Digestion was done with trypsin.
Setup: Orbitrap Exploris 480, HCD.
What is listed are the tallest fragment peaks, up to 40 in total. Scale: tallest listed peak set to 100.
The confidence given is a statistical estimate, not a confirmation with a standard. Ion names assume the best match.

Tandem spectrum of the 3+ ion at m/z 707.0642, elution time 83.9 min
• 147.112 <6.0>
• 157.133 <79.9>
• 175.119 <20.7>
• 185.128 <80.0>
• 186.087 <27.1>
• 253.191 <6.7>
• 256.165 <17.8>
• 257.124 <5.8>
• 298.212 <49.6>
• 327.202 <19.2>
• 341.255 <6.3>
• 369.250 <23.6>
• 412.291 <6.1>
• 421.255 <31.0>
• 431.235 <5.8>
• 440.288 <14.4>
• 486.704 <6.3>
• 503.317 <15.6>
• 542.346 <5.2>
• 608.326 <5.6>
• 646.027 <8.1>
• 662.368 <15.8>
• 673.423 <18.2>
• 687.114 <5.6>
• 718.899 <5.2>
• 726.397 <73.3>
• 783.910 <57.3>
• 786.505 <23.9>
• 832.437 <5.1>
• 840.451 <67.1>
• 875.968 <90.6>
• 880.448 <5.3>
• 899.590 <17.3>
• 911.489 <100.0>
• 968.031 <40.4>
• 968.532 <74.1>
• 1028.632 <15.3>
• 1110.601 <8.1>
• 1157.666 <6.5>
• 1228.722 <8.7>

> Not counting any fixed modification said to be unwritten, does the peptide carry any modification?
None.

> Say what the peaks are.
  157.133 a(2)
  175.119 y(1)
  185.128 b(2)
  186.087 QG internal
  256.165 LAA internal
  298.212 b(3)
  341.255 a(4)
  369.250 b(4)
  412.291 a(5)
  421.255 y(3)
  440.288 b(5)
  662.368 y(12)^2
  726.397 y(13)^2
  783.910 y(14)^2
  840.451 y(15)^2
  875.968 y(16)^2
  911.489 y(17)^2
  968.031 y(18)^2
  968.532 y(18)^2 13C
  1110.601 y(10)

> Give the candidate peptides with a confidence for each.
ALLAALDQGRPGHAVLDVFR
Chance of being right: 99%
Other possibilities: none

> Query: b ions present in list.
b2, b3, b4 and b5.

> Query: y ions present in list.
y1, y3, y10, y12, y13, y14, y15, y16, y17 and y18.